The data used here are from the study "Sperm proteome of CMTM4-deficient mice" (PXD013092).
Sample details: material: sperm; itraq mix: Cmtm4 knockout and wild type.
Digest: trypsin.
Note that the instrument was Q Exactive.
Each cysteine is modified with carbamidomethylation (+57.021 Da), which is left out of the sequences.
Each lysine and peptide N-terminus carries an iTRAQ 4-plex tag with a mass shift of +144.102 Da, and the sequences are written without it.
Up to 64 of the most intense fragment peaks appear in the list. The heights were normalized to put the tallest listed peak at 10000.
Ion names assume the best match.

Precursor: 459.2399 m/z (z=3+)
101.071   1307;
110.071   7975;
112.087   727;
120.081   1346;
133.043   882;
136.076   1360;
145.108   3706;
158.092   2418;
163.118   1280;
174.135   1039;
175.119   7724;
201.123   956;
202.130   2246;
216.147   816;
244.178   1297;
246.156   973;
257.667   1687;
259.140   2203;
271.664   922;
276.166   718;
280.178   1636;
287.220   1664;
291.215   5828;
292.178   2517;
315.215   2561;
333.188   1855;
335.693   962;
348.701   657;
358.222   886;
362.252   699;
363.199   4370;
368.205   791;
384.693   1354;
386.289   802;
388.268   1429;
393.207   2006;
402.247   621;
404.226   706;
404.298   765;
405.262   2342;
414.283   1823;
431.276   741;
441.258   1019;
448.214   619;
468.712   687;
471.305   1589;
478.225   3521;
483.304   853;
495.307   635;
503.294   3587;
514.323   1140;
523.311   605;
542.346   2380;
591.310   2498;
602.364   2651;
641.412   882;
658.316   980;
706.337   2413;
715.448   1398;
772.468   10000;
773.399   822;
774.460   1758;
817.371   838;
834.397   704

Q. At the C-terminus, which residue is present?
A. Arginine, i.e. R.

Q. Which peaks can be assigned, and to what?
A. 110.071 is Imm-H | 175.119 is y1 | 363.199 is y3 | 145.108 is whole tag | 478.225 is y4 | 292.178 is b1 | 591.310 is y5 | 158.092 is y1-NH3 | 706.337 is y6 | 405.262 is b2 | 259.140 is y2-NH3 | 393.207 is b5(2+) | 384.693 is b5-NH3(2+) | 120.081 is Imm-F | 101.071 is Imm-Q | 514.323 is a3 | 335.693 is b4(2+) | 271.664 is b3(2+) | 817.371 is y7-NH3 | 112.087 is Imm-R-NH3 | 276.166 is y2 | 834.397 is y7

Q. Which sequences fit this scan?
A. FLHQDIDSTR
Confidence in the match: 99%

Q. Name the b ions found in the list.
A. b1, b2, b3, b4 and b5.